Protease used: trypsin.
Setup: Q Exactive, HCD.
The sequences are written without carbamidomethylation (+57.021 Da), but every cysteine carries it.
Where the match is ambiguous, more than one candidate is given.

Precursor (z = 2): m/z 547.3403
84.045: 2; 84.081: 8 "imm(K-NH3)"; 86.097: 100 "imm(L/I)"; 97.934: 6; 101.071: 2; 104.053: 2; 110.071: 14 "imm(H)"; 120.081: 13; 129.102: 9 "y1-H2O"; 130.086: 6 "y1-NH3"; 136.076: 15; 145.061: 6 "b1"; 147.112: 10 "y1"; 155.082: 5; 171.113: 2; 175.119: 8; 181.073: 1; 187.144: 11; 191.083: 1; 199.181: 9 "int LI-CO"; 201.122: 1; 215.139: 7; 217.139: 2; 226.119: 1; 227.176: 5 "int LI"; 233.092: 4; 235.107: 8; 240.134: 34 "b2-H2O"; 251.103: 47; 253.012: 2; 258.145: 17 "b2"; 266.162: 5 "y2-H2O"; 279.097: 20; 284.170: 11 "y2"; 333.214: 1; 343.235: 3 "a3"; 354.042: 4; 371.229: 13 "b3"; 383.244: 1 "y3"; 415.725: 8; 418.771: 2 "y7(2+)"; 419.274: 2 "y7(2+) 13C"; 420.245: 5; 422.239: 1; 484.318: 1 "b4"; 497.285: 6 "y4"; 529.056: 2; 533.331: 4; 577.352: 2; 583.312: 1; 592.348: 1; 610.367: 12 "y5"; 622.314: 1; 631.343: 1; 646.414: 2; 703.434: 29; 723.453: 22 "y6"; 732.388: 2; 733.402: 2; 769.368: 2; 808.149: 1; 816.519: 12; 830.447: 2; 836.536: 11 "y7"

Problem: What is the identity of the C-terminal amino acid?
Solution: Lysine, written K.

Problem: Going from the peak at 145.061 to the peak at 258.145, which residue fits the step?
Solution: The residue mass of leucine or isoleucine (L/I) is 113.084, which matches the gap of 113.084.

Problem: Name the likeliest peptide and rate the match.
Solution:
#1 [Carbamyl]-TLILLNVHK: 0.90

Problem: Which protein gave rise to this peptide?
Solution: DOMON domain-containing protein (NEMVEDRAFT_v1g93717, A7RU62), residues 144 to 152.

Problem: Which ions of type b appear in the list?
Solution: b1, b2, b3 and b4.

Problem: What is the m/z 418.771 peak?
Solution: The ion observed at m/z 418.771 is y7(2+). It represents the last 7 residues (ILLNVHK), charge 2+.

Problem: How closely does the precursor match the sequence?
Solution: A theoretical m/z of 547.3400 puts the error at +0.5 ppm.